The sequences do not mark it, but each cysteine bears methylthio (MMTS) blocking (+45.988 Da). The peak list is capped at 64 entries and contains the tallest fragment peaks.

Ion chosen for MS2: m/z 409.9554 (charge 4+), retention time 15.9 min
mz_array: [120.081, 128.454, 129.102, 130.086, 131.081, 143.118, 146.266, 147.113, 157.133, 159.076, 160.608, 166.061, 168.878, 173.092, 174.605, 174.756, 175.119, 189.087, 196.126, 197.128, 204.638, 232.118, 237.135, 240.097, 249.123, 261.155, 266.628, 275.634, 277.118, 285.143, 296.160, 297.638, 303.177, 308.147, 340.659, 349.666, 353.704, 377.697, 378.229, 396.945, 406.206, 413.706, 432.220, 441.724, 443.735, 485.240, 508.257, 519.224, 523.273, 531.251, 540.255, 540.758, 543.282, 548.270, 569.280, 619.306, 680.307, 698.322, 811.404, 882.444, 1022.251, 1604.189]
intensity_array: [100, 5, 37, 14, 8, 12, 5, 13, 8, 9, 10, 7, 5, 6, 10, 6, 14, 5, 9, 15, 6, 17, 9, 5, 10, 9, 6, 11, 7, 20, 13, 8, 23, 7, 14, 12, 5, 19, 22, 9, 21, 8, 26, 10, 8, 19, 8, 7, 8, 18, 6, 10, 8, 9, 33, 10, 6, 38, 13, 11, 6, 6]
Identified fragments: 175.119 y1 +R, 303.177 y2 +Q, 432.220 y3 +E, 569.280 y4 +H, 285.143 y4²⁺, 698.322 y5 +E, 349.666 y5²⁺, 811.404 y6 +I, 406.206 y6²⁺, 882.444 y7 +A, 441.724 y7²⁺, 485.240 y8²⁺ +S, 413.706 b8²⁺, 680.307 y5-H2O, 340.659 y5-H2O²⁺, 174.605 b3-NH3²⁺, 232.118 b4-NH3²⁺, 275.634 b5-NH3²⁺
ID: KVHDSTSAIEHEQR
P(correct): 99%
Modifications: none
Precursor error: -2.4 ppm
Explained intensity: 37%
Bonds covered: 8 of 13
Stretches of unproven order: K1-T6

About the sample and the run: Species: Marchantia polymorpha. Proteins were proteolysed with trypsin. Fragmentation: HCD; instrument: Orbitrap Exploris 480.